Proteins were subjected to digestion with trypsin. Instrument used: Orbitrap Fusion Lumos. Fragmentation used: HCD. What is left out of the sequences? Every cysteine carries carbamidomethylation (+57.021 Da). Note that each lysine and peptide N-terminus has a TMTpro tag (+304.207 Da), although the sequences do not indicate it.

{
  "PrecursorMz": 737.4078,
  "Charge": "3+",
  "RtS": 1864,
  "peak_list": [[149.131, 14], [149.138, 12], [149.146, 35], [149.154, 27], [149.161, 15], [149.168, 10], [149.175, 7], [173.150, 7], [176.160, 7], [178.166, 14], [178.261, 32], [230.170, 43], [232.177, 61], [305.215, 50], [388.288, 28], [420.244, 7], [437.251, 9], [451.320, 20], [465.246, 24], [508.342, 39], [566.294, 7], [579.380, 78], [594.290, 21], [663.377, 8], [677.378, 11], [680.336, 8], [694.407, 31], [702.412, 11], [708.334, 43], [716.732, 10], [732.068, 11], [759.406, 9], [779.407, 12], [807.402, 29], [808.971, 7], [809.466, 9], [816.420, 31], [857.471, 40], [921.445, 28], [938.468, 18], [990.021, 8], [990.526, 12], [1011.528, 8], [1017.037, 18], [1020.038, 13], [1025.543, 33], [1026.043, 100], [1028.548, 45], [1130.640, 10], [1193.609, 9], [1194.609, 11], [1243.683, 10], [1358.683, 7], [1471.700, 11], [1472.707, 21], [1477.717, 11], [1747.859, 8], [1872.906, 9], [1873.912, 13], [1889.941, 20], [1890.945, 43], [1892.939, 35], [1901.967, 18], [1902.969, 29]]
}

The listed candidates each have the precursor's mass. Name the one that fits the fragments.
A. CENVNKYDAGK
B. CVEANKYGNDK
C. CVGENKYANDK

CENVNKYDAGK, option A.

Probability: 99%
Peaks accounted for:
mz,ion
305.215,tag ion
437.251,a1
451.320,y1
465.246,b1
508.342,y2
566.294,a2
579.380,y3
594.290,b2
677.378,b6^2
680.336,a3
694.407,y4
702.412,y7^2
708.334,b3
779.407,a4
807.402,b4
808.971,y9^2
809.466,y9^2 isotope
816.420,b8^2
857.471,y5
921.445,b5